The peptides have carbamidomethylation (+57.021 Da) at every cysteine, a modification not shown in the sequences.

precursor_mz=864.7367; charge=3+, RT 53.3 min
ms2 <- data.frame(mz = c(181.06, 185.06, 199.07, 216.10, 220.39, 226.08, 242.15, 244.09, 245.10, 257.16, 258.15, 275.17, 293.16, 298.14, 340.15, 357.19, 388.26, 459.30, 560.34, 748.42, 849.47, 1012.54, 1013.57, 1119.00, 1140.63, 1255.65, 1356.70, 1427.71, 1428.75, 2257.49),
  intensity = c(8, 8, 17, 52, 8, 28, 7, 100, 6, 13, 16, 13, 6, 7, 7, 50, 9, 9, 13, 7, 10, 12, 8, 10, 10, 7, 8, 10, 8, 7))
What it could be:
1. NEIASENYDEATDKYTSTTALQK [99%]
Theoretical neutral mass: 2591.1875 Da
Precursor mass error: +0.3 ppm
Matched intensity: 68%
Cleavages seen: 11 of 22
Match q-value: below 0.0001
Measured neutral mass: 2591.188 Da
Residues whose order the peaks leave open: N1-E2, I3-A11, S17-T18, Q22-K23
Annotated peaks: 216.10 a2; 226.08 b2-H2O; 242.15 internal LQ; 244.09 b2; 257.16 y2-H2O; 258.15 y2-NH3; 275.17 y2; 340.15 b3-NH3; 388.26 y3; 459.30 y4; 560.34 y5; 748.42 y7; 849.47 y8; 1012.54 y9; 1140.63 y10; 1255.65 y11; 1356.70 y12

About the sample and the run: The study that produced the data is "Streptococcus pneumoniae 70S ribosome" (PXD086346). Sample source (organism): Streptococcus pneumoniae TIGR4. Recorded for this sample: strain: TIGR4; material: purified 70S ribosome; genotype: wild type; extract: in-gel trypsin digest, three gel slices. Proteins were proteolysed with trypsin. Source instrument: Q Exactive HF.